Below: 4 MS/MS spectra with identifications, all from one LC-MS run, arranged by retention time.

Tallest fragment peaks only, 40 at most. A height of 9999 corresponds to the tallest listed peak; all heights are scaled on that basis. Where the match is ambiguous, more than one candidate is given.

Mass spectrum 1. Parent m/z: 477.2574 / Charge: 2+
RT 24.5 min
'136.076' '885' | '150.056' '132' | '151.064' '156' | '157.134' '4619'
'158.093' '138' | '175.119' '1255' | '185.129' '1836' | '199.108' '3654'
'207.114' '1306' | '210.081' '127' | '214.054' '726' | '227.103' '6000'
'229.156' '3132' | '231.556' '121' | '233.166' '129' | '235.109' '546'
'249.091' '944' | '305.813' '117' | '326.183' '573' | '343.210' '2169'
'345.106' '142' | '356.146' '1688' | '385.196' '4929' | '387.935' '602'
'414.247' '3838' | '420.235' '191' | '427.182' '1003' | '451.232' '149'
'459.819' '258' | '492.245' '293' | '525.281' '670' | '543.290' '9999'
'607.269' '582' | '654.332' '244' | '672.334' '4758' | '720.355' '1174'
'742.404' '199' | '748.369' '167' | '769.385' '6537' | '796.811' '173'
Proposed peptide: ALPEEAPAR 99%
Fragment matches: a2 at 157.13; y1-NH3 at 158.09; y1 at 175.12; b2 at 185.13; internal PE-CO at 199.11; internal PE at 227.10; y3-NH3 at 326.18; y3 at 343.21; internal PEE at 356.15; y7++ at 385.20; y4 at 414.25; internal PEEA at 427.18; y5-H2O at 525.28; y5 at 543.29; y6 at 672.33; y7 at 769.39

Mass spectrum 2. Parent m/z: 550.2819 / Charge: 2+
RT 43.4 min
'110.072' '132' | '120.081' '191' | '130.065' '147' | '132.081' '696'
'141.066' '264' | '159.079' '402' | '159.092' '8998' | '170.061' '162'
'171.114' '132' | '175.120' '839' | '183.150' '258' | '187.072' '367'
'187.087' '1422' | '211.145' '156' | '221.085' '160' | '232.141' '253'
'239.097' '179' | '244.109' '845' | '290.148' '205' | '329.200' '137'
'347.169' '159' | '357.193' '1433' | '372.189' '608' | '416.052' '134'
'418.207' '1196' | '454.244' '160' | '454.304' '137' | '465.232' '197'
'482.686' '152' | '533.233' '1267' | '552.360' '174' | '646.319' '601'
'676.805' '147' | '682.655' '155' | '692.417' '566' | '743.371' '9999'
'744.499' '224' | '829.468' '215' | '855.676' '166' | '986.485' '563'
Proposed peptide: LGWPLDQDR 99%
Fragment matches: W immonium at 159.09; b2 at 171.11; y1 at 175.12; internal PL-CO at 183.15; internal PL at 211.15; internal GW at 244.11; y2 at 290.15; a3 at 329.20; b3 at 357.19; y6++ at 372.19; y3 at 418.21; b4 at 454.24; y7++ at 465.23; y4 at 533.23; y5 at 646.32; y6 at 743.37; y8 at 986.49

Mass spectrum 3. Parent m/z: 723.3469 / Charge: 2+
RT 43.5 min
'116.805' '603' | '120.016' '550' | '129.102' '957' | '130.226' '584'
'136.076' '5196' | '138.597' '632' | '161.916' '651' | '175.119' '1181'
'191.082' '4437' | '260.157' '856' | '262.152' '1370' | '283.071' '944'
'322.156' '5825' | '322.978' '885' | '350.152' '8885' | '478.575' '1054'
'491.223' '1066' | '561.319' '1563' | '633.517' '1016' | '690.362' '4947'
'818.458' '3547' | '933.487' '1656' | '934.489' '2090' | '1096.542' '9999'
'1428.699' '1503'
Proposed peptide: YWYDKEWLSR 99%
Fragment matches: Y immonium at 136.08; y1 at 175.12; y2 at 262.15; a2 at 322.16; b2 at 350.15; y4 at 561.32; y5 at 690.36; y6 at 818.46; y7 at 933.49; y8 at 1096.54

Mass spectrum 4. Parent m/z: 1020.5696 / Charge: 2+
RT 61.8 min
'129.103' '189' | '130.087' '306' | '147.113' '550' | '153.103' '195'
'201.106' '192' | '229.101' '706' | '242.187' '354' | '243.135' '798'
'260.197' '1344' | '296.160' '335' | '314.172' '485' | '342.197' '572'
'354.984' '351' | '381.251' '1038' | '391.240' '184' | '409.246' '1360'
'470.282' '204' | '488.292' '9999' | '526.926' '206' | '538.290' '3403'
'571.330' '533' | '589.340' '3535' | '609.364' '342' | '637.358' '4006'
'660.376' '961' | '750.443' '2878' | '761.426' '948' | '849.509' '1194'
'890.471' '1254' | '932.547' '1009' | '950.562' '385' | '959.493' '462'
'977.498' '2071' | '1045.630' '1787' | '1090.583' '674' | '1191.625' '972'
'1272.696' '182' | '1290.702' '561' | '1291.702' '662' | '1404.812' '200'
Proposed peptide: (pyro)-QLALEVIVTLSETATPMLK 99%
Fragment matches: y1-H2O at 129.10; y1-NH3 at 130.09; y1 at 147.11; internal PM-CO at 201.11; internal PM at 229.10; y2-H2O at 242.19; internal LE at 243.14; y2 at 260.20; b3 at 296.16; internal ALE at 314.17; a4 at 381.25; y3 at 391.24; b4 at 409.25; y4-H2O at 470.28; y4 at 488.29; b5 at 538.29; y5-H2O at 571.33; y5 at 589.34; a6 at 609.36; b6 at 637.36; y6 at 660.38; b7 at 750.44; y7 at 761.43; b8 at 849.51; y8 at 890.47; b9-H2O at 932.55; b9 at 950.56; y9-H2O at 959.49; y9 at 977.50; b10-H2O at 1045.63; y10 at 1090.58; y11 at 1191.63; y12-H2O at 1272.70; y12 at 1290.70; y12 isotope at 1291.70

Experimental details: Taxon: Homo sapiens. Enzyme: trypsin. Fragmentation was done with HCD.